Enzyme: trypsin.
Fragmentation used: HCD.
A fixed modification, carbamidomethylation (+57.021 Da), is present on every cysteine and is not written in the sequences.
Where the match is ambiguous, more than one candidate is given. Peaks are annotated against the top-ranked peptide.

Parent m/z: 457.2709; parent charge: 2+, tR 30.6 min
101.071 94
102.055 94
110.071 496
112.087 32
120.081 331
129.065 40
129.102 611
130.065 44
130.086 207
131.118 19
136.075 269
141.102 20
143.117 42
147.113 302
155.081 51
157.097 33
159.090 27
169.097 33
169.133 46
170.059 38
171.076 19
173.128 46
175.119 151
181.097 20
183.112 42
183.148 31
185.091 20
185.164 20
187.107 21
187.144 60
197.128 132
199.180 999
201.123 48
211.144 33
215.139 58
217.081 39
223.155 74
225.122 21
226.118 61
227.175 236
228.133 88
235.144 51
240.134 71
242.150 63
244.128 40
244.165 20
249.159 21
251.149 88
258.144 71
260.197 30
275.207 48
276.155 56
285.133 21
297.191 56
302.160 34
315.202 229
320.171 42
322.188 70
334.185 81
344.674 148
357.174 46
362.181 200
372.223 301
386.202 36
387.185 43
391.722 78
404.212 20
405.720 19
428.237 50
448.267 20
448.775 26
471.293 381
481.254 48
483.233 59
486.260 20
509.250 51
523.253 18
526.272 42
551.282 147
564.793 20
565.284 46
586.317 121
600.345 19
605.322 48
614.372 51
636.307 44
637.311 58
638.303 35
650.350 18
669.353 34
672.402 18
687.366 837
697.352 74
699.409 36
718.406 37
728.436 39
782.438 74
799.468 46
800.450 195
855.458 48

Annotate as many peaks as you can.
147.113 = y1 +K; 315.202 = y3 +PA; 372.223 = y4 +G; 471.293 = y5 +V; 586.317 = y6 +D; 687.366 = y7 +T; 800.450 = y8 +L; 227.175 = b2 +LL; 129.102 = y1-H2O; 130.086 = y1-NH3; 201.123 = y2-NH3; 297.191 = y3-H2O; 669.353 = y7-H2O; 782.438 = y8-H2O; 391.722 = y8-H2O^2; 199.180 = a2; 448.267 = p-H2O^2; 141.102 = internal PA-CO; 155.081 = internal GP; 157.097 = internal VG; 169.097 = internal PA; 187.144 = internal LT-CO; 197.128 = internal LT-H2O; 215.139 = internal LT; 217.081 = internal TD; 226.118 = internal GPA

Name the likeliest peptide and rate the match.
LLTDVGPAK (0.99)

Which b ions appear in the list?
b2.